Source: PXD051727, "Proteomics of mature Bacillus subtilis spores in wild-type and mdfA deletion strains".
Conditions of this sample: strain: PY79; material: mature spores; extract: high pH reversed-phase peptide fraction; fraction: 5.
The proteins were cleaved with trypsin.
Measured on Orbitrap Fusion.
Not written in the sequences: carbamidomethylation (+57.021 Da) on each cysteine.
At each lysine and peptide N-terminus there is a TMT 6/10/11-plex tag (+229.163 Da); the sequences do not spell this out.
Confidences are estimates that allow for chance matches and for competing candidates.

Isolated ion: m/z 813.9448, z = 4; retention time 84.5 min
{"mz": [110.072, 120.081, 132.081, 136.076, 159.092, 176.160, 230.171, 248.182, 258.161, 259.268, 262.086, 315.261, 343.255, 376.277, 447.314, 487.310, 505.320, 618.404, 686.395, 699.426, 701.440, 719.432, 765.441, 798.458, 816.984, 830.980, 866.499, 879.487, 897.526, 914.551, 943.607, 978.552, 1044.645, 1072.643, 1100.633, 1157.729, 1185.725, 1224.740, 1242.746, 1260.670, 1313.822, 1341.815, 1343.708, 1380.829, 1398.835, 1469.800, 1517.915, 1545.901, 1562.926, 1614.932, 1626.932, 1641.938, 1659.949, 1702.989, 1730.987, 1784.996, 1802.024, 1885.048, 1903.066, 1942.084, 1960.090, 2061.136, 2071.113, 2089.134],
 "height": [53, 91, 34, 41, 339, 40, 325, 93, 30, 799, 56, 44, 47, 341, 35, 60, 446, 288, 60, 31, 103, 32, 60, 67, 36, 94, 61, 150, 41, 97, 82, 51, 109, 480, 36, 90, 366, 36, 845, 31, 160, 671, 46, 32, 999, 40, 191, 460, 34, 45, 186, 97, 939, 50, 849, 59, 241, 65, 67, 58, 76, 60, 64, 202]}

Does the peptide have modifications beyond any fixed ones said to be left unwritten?
Yes, record oxidation on M20.

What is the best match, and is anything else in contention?
LKNEEIGVGFNAATGEWVNM(+15.99)IEK (0.99)

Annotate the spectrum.
imm(F) at 120.081; imm(W) at 159.092; whole tag at 230.171; int. NM(+15.99) at 262.086; a1 at 315.261; b1 at 343.255; y1 at 376.277; y2-H2O at 487.310; y2 at 505.320; y3 at 618.404; y4-CH4SO at 701.440; y4 at 765.441; y5 at 879.487; y6-CH4SO at 914.551; b4 at 943.607; y6 at 978.552; a5 at 1044.645; b5 at 1072.643; y7-CH4SO at 1100.633; a6 at 1157.729; b6 at 1185.725; b7-H2O at 1224.740; b7 at 1242.746; a8 at 1313.822; b8 at 1341.815; b9-H2O at 1380.829; b9 at 1398.835; a10 at 1517.915; b10 at 1545.901; b11-H2O at 1641.938; b11 at 1659.949; a12 at 1702.989; b12 at 1730.987; b13-NH3 at 1784.996; b13 at 1802.024; b14-H2O at 1885.048; b14 at 1903.066; b15-H2O at 1942.084; b15 at 1960.090; a16 at 2061.136; b16-H2O at 2071.113; b16 at 2089.134

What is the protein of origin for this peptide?
Chaperonin GroEL (groEL, P28598), residues 466 to 488.